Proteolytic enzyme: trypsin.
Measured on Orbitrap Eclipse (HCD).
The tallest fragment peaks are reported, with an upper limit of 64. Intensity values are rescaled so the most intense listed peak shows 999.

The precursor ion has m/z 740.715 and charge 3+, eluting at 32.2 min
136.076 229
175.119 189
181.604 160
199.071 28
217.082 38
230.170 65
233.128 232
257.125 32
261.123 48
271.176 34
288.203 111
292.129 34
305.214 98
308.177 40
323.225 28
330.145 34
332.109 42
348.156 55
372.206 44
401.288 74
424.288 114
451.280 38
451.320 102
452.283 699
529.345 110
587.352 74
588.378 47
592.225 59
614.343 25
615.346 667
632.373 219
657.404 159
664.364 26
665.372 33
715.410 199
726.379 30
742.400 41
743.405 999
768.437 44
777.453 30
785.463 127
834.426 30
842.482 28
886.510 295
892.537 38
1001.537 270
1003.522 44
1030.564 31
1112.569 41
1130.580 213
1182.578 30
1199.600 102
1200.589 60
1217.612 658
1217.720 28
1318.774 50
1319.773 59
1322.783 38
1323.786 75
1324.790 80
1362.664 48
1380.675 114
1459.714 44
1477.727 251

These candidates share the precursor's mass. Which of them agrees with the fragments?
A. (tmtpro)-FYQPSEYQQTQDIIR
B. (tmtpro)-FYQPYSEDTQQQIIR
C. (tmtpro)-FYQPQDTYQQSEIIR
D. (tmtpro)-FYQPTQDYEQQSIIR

B: (tmtpro)-FYQPYSEDTQQQIIR. The counts of b and y ions that match are 9 for A, 16 for B, 8 for C and 8 for D.

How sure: 99%
Labelled peaks: 136.076 immonium Y; 175.119 y1; 199.071 int SE-H2O; 217.082 int SE; 233.128 int PY-CO; 257.125 int QQ; 261.123 int PY; 271.176 y2-NH3; 288.203 y2; 292.129 int YQ; 305.214 tag ion; 330.145 int PYS-H2O; 332.109 int SED; 348.156 int PYS; 401.288 y3; 424.288 a1; 452.283 b1; 529.345 y4; 587.352 a2; 592.225 int PYSED; 615.346 b2; 657.404 y5; 715.410 a3; 726.379 b3-NH3; 743.405 b3; 768.437 y6-NH3; 785.463 y6; 886.510 y7; 1001.537 y8; 1003.522 b5; 1112.569 y9-H2O; 1130.580 y9; 1199.600 y10-H2O; 1200.589 y10-NH3; 1217.612 y10; 1362.664 y11-H2O; 1380.675 y11; 1459.714 y12-H2O; 1477.727 y12